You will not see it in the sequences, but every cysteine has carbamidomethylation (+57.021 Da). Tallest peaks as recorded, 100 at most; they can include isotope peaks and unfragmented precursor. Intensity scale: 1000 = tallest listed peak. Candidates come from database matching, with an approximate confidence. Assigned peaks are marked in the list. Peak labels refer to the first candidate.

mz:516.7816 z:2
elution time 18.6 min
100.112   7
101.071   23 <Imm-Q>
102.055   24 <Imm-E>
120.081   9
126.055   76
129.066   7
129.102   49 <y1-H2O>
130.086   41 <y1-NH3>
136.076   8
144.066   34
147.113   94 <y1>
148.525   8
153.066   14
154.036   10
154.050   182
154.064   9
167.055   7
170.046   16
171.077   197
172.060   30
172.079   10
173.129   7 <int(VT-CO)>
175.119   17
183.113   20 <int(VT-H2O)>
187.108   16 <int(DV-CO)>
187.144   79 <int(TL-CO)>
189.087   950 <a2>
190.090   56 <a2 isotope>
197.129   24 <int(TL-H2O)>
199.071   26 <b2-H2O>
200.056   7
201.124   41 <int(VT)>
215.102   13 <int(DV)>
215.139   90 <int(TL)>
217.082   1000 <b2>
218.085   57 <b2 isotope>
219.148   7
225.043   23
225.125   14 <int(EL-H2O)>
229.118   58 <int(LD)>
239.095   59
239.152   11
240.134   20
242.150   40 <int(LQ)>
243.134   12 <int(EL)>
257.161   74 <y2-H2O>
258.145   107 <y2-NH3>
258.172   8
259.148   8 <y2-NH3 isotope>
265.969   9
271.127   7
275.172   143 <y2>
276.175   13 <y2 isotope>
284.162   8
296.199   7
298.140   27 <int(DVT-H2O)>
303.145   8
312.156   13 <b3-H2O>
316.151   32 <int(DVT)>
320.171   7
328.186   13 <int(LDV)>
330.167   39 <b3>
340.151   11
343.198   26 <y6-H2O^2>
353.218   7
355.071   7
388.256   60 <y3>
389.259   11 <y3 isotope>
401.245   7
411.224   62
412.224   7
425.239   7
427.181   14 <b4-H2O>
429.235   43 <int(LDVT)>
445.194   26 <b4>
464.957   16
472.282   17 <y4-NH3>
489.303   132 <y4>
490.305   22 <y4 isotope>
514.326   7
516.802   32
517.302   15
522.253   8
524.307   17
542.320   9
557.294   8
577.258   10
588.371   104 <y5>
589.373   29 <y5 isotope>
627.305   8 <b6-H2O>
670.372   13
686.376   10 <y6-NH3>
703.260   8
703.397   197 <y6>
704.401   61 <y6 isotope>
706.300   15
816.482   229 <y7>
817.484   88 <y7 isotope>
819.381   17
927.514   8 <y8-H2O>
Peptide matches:
  SELDVTLQK, probability 0.99
Mods: none
Calculated monoisotopic mass: 1031.5499 Da
Mass error: -1.2 ppm
Share of listed intensity explained: 79%
Backbone bonds with an ion: 7 of 8
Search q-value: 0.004
Residues the ladder does not order: S1-E2

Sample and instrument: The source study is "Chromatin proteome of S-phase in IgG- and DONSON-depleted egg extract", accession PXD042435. Source organism: Xenopus laevis. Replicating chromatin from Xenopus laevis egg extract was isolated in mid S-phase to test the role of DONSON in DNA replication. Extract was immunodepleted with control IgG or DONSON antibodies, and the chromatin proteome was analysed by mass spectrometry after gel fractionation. Sample details: material: egg extract replicating chromatin; fraction: band 02. Proteolysis was carried out with trypsin. The instrument in this experiment was Orbitrap Fusion Lumos.